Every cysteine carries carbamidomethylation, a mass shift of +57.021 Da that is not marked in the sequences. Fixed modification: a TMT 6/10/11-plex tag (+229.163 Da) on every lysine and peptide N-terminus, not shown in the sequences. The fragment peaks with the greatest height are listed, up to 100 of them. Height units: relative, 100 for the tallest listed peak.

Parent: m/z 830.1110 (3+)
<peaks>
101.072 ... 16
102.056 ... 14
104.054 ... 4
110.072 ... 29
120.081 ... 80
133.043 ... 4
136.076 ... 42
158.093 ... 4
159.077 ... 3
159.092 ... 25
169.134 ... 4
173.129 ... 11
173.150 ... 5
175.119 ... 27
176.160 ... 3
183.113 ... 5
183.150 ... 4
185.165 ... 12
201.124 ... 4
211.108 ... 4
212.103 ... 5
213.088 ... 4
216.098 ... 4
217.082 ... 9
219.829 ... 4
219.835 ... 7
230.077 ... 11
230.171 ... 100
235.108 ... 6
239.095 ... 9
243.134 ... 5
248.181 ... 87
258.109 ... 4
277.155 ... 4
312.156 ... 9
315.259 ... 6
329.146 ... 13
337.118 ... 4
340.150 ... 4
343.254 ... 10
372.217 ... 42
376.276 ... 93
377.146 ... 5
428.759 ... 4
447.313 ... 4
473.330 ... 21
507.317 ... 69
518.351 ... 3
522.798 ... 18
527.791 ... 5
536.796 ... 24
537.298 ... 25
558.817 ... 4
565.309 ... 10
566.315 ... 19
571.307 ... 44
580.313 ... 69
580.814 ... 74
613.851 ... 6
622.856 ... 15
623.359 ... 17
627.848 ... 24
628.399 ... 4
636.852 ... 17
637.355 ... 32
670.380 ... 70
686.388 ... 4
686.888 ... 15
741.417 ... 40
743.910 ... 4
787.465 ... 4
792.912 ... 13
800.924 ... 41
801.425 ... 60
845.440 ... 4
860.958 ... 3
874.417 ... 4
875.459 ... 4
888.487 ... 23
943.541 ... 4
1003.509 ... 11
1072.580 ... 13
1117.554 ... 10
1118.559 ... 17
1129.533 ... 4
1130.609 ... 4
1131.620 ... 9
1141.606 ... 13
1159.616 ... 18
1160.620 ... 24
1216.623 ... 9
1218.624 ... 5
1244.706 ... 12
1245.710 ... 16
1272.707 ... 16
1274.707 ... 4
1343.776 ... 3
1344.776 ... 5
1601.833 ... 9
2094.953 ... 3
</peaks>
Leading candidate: RLEDLSESIVNDFAYMK
ID confidence: 98%
Formula: C105[13C]8H180N24[15N]2O34S | Backbone bonds with an ion: 14 of 16 | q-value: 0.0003 | From protein: Transmembrane emp24 domain-containing protein 10 (TMED10, P49755) | Position in protein: 153-169 | Order taken from the database: R1-E3
Assignments: imm(E) 102.06, imm(M) 104.05, imm(F) 120.08, imm(Y) 136.08, LS-CO internal 173.13, LS-H2O internal 183.11, LS internal 201.12, SE internal 217.08, ND internal 230.08, whole tag 230.17, AY internal 235.11, LE internal 243.13, VND internal 329.15, b4(2+) 372.22, y1 376.28, NDF internal 377.15, b5(2+) 428.76, y2 507.32, b7-H2O(2+) 527.79, b7(2+) 536.80, b7(2+) iso1 537.30, b8-H2O(2+) 571.31, b8(2+) 580.31, b8(2+) iso1 580.81, b9-H2O(2+) 627.85, b3 628.40, b9(2+) 636.85, y3 670.38, b10(2+) 686.39, y4 741.42, b12(2+) 800.92, b12(2+) iso1 801.43, y5 888.49, b6 943.54, y6 1003.51, b7 1072.58, y7 1117.55, a8 1131.62, b8-H2O 1141.61, b8 1159.62, b8 iso1 1160.62, y8 1216.62, a9 1244.71, a9 iso1 1245.71, b9 1272.71

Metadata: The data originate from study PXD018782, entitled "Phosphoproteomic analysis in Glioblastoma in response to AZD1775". Organism: Homo sapiens. enzyme=trypsin. The peptide ions were fragmented by HCD.